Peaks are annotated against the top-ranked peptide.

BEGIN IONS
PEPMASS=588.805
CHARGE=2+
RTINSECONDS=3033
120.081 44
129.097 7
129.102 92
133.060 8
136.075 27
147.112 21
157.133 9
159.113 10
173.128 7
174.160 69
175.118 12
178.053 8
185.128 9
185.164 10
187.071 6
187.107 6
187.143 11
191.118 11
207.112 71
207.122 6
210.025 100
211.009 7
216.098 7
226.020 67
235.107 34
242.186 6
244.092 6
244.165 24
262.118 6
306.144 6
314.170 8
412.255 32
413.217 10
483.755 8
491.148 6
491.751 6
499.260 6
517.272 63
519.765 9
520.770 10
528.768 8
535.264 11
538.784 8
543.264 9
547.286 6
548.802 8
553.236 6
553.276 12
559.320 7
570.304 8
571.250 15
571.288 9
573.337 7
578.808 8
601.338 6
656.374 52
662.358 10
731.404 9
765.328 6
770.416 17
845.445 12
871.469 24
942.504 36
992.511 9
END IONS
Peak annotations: y1-H2O (129.102), a2 (207.112), y6 (656.374), immonium F (120.081), y9 (942.504), b2 (235.107), y4 (412.255), y8 (871.469), y2 (244.165), y1 (147.112), y7 (770.416), internal-PFPA (413.217), y5 (559.320), b3 (306.144)
Sequences that fit:
#1 SFATNPFPAPK (confidence 0.99)
Mods: none | Chemical formula: C56H81N13O15 | Theoretical neutral mass: 1175.5975 Da | Explained intensity: 40% | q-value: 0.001 | Neutral mass: 1175.595 Da

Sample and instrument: The origin of the sample is Candida albicans. Proteomic identification of proteins carried by extracellular vesicles isolated from 48-h biofilms of Candida albicans, used to study the vesicles' roles in caspofungin tolerance, biofilm detachment and proteolytic activity. The deposited run covers vesicles from strain SC5314. Conditions of this sample: strain: SC5314; material: biofilm-derived extracellular vesicles; medium: RPMI 1640 with HEPES; time: 48 h biofilm growth. The peptides result from digestion with trypsin. The instrument used was Q Exactive HF.